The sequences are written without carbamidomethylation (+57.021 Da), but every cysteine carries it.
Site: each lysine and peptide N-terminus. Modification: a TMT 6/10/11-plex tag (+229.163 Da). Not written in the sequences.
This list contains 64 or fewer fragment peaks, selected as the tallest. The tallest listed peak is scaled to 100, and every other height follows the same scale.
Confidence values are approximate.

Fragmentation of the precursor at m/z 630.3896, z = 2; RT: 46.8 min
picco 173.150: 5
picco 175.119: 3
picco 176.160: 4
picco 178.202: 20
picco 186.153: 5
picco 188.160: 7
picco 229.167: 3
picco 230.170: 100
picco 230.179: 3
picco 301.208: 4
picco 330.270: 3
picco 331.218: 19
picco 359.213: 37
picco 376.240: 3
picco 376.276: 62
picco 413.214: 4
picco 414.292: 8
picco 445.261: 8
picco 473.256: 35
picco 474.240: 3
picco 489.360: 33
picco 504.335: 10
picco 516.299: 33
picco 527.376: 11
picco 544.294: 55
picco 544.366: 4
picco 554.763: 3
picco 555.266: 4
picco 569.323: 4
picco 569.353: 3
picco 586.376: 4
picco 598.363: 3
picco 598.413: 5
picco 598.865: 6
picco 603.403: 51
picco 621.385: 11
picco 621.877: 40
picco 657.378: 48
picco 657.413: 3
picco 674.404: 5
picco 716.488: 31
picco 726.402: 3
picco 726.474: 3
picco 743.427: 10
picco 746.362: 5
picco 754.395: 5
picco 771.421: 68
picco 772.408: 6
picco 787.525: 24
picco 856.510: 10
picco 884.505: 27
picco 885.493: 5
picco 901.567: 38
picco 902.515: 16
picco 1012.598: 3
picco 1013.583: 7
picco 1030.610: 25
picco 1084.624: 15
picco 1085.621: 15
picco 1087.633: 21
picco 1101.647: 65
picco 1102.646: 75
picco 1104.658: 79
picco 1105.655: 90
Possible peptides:
- ENALNLK, almost certain, 99%
Share of listed intensity explained: 57% | Backbone bonds with an ion: 6 of 6 | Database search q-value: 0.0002 | Source protein: Phosphoenolpyruvate carboxykinase, cytosolic [GTP] (Pck1, Q9Z2V4) | Stretches of unproven order: none
What each peak is: 230.170 (whole tag), 771.421 (b5), 376.276 (y1), 544.294 (b3), 603.403 (y3), 657.378 (b4), 621.877 (precursor-NH3++), 901.567 (y6), 359.213 (b1), 473.256 (b2), 516.299 (a3), 489.360 (y2), 716.488 (y4), 884.505 (b6), 787.525 (y5), 331.218 (a1), 621.385 (precursor-H2O++), 856.510 (a6), 743.427 (a5), 445.261 (a2), 754.395 (b5-NH3), 586.376 (y3-NH3), 413.214 (internal NALN)

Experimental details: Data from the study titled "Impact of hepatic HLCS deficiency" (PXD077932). The specimen is from Mus musculus. Recorded for this sample: run type: fraction series; material: liver; genotype: Hlcs floxed; time: 24 h fasted; tmt mix: eGFP-injected control and iCre-injected Hlcs liver knockout; fraction: 4. Digestion: trypsin. Instrument = Orbitrap Fusion Lumos; fragmentation = HCD.